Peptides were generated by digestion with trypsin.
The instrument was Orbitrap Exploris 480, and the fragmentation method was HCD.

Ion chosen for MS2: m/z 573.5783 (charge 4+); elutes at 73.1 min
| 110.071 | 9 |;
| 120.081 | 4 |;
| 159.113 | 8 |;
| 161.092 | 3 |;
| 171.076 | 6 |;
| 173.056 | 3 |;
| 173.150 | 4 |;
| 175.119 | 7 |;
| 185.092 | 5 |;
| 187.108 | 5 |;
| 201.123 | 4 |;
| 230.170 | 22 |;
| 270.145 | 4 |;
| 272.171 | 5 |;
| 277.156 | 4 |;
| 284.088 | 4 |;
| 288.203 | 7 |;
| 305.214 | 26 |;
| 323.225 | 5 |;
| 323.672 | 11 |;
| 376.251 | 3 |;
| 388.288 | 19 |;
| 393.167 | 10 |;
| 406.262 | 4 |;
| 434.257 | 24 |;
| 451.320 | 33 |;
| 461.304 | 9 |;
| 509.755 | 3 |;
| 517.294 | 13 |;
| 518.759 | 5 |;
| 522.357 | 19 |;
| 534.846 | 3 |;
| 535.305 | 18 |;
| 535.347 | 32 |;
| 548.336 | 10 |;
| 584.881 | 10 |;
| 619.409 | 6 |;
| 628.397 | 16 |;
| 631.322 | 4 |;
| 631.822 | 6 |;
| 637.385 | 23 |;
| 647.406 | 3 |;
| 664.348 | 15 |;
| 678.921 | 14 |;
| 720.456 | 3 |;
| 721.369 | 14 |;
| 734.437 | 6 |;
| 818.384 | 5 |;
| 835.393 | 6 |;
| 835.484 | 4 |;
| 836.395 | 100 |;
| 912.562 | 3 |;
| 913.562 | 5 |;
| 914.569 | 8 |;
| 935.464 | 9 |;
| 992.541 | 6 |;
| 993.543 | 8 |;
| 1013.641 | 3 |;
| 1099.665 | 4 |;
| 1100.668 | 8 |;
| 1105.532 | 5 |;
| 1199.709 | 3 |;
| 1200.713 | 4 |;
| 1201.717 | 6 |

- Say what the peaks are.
  451.320 (y1 +K[TMTpro]); 522.357 (y2 +A); 637.385 (y3 +D); 535.347 (y4^2 +K[TMTpro]); 584.881 (y5^2 +V); 628.397 (y6^2 +S); 678.921 (y7^2 +T); 434.257 (b1 +[TMTpro]-E); 535.305 (b2 +T); 664.348 (b3 +E); 721.369 (b4 +G); 836.395 (b5 +D); 935.464 (b6 +V); 517.294 (b2-H2O); 818.384 (b5-H2O); 1105.532 (b8-H2O); 406.262 (a1); 159.113 (int(SV-CO)); 173.056 (int(GD)); 187.108 (int(SV)); 201.123 (int(VT)); 548.336 (int(K[TMTpro]D)); 619.409 (int(SVK[TMTpro])); 647.406 (int(VK[TMTpro]D)); 720.456 (int(TSVK[TMTpro])); 734.437 (int(SVK[TMTpro]D)); 305.214 (tag ion)

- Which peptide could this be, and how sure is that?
  [TMTpro]-ETEGDVTSVK[TMTpro]DAK[TMTpro]
Chance of being right: 99%

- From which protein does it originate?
  T-complex protein 1 subunit theta (CCT8, P50990), residues 226 to 238.

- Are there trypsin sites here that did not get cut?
  1 in total, after K10.

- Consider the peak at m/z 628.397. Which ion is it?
  Identity of m/z 628.397: y6^2 - the last 6 residues (SVKDAK), charge 2+.